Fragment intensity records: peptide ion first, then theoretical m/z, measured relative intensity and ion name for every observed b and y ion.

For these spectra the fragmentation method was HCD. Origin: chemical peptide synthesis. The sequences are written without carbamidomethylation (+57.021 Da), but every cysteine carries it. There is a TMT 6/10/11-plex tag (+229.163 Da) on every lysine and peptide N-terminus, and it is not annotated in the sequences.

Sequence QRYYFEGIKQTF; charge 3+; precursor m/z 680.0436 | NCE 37
120.08 | 87 = imm. F,
166.09 | 49 = y1,
257.67 | 38 = b2²⁺,
267.13 | 22 = y2,
339.20 | 11 = b3²⁺,
358.23 | 16 = b1,
420.73 | 19 = b4²⁺,
494.27 | 31 = b5²⁺,
514.33 | 17 = b2,
558.79 | 91 = b6²⁺,
587.30 | 69 = b7²⁺,
752.45 | 100 = y4,
822.47 | 50 = b9²⁺,
840.46 | 23 = b4,
865.53 | 16 = y5,
886.50 | 23 = b10²⁺,
922.56 | 86 = y6,
987.52 | 19 = b5,
1051.60 | 32 = y7,
1116.57 | 32 = b6,
1173.59 | 41 = b7,
1198.67 | 22 = y8,
1286.67 | 44 = b8,
1524.79 | 11 = y10

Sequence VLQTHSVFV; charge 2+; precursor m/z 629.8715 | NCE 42
265.15 | 15 = y2,
329.24 | 31 = b1,
404.75 | 48 = b5²⁺,
442.32 | 41 = b2,
448.26 | 57 = b6²⁺,
497.80 | 2 = b7²⁺,
570.38 | 84 = b3,
671.43 | 100 = b4,
808.49 | 4 = b5,
895.52 | 2 = b6

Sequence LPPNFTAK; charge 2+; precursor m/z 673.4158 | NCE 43
343.25 | 100 = b1,
376.28 | 74 = y1,
440.31 | 8 = b2,
447.31 | 71 = y2,
453.77 | 7 = y6²⁺,
502.29 | 21 = y7²⁺,
548.36 | 55 = y3,
651.40 | 3 = b4,
695.43 | 29 = y4,
809.47 | 20 = y5,
906.52 | 23 = y6,
1003.58 | 21 = y7

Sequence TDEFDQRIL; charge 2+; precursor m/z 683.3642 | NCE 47
132.10 | 5 = y1,
245.19 | 7 = y2,
331.22 | 20 = b1,
401.29 | 11 = y3,
446.24 | 83 = b2,
529.35 | 100 = y4,
561.27 | 2 = b7²⁺,
575.29 | 73 = b3,
644.37 | 2 = y5,
722.36 | 17 = b4,
791.44 | 4 = y6,
837.38 | 48 = b5,
920.48 | 10 = y7,
965.44 | 7 = b6